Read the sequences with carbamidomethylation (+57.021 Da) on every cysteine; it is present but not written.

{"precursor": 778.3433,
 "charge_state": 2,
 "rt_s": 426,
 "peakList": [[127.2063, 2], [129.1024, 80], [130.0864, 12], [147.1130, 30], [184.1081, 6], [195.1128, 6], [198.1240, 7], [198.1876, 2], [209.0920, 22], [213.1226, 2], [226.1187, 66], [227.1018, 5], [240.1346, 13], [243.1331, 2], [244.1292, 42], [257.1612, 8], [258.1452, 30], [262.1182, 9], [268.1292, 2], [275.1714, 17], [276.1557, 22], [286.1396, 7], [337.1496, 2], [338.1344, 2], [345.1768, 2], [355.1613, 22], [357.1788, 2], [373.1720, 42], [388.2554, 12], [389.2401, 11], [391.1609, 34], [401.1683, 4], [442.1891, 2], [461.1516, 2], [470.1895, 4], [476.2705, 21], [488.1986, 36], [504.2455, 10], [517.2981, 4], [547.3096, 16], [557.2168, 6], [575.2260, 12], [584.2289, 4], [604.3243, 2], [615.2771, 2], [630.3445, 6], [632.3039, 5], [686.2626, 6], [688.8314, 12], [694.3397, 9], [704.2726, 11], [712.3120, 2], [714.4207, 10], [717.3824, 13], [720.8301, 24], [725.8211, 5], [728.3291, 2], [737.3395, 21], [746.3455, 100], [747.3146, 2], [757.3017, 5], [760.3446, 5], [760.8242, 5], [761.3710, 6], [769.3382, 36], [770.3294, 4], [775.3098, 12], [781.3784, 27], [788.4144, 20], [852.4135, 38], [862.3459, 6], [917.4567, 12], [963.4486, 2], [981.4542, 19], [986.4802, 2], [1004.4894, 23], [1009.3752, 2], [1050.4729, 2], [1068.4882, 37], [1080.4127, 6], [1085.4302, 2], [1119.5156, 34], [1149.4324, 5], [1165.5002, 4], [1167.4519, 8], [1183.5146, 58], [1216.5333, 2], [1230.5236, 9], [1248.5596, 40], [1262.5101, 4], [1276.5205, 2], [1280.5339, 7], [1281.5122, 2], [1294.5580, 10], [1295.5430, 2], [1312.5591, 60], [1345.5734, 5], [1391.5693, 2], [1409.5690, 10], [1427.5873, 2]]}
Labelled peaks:
* 129.10 = y1-H2O+
* 130.09 = y1-NH3+
* 147.11 = y1+
* 226.12 = b2-H2O+
* 227.10 = b2-NH3+
* 243.13 = int. LE
* 244.13 = b2+
* 258.15 = y2-H2O+
* 276.16 = y2+
* 345.18 = a3+
* 355.16 = b3-H2O+
* 373.17 = b3+
* 389.24 = y3+
* 461.15 = int. EDSE
* 470.19 = b4-H2O+
* 476.27 = y4+
* 488.20 = b4+
* 547.31 = y5+
* 557.22 = b5-H2O+
* 575.23 = b5+
* 584.23 = b11++
* 630.34 = y6-CH4SO+
* 686.26 = b6-H2O+
* 688.83 = y13-CH4SO++
* 694.34 = y6+
* 704.27 = b6+
* 712.31 = y13-NH3++
* 717.38 = y7-CH4SO+
* 720.83 = y13++
* 746.35 = precursor-CH4SO++
* 747.31 = a7+
* 757.30 = b7-H2O+
* 769.34 = precursor-H2O++
* 775.31 = b7+
* 781.38 = y7+
* 788.41 = y8-CH4SO+
* 852.41 = y8+
* 862.35 = b8+
* 917.46 = y9-CH4SO+
* 963.45 = y9-H2O+
* 981.45 = y9+
* 1004.49 = y10-CH4SO+
* 1009.38 = b9+
* 1050.47 = y10-H2O+
* 1068.49 = y10+
* 1080.41 = b10+
* 1119.52 = y11-CH4SO+
* 1149.43 = b11-H2O+
* 1165.50 = y11-H2O+
* 1167.45 = b11+
* 1183.51 = y11+
* 1216.53 = b12-CH4SO+
* 1248.56 = y12-CH4SO+
* 1262.51 = b12-H2O+
* 1280.53 = b12+
* 1294.56 = y12-H2O+
* 1295.54 = y12-NH3+
* 1312.56 = y12+
* 1345.57 = b13-CH4SO+
* 1391.57 = b13-H2O+
* 1409.57 = b13+
Plausible peptides:
* DKEDSEASM[Oxidation]ASLEK, probability 0.99
Formula: C61H102N16O29S
Mass error: +0.1 ppm
Intensity explained: 82%
Bond coverage: 13 of 13
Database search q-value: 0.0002
Protein: Ankyrin-3 (Ank3, A0A2B4SBY2)
Protein's organism: Stylophora pistillata

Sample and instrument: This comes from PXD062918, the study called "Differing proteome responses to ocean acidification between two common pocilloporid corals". The sample material stems from Stylophora pistillata. Tissue lysed in 5% SDS buffer with grinding and sonication, reduced (DTT), alkylated (IAA), ethanol-precipitated, digested with trypsin, C18 SPE desalted; label-free LC-MS/MS on Q Exactive HF (P. damicornis) and Orbitrap Fusion Lumos. Recorded for this sample: material: whole body tissue; treatment: seawater pCO2 ~480 ppm (control); time: 62 days; medium: seawater at 28 C; method: Q Exactive HF, label-free. Protein cleavage by trypsin. Fragmentation used: HCD.